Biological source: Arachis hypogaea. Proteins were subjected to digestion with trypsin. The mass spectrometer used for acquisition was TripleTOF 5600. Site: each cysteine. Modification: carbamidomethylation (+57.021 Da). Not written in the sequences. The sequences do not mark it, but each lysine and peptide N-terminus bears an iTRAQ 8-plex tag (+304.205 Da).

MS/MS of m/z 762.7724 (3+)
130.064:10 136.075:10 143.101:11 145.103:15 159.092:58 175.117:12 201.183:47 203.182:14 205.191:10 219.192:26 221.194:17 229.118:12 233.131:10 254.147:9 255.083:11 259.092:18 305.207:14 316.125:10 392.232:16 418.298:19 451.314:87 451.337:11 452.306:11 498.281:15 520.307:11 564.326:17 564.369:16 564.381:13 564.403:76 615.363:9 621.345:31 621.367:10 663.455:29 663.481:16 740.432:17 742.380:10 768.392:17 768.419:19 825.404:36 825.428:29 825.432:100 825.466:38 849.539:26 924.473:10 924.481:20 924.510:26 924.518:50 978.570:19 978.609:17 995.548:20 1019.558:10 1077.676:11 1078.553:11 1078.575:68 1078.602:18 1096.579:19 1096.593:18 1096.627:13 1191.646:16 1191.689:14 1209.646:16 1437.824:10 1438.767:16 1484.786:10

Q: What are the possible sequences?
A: {"SATGFGVATLVEWVLK": "99%"}

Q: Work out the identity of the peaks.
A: 451.314 is y1, 564.403 is y2, 663.481 is y3, 849.539 is y4, 978.609 is y5, 1077.676 is y6, 564.326 is b3, 621.345 is b4, 768.419 is b5, 825.432 is b6, 924.510 is b7, 995.548 is b8, 1096.593 is b9, 1078.575 is b9-H2O, 1191.689 is b10-H2O, 229.118 is internal VE, 159.092 is imm(W)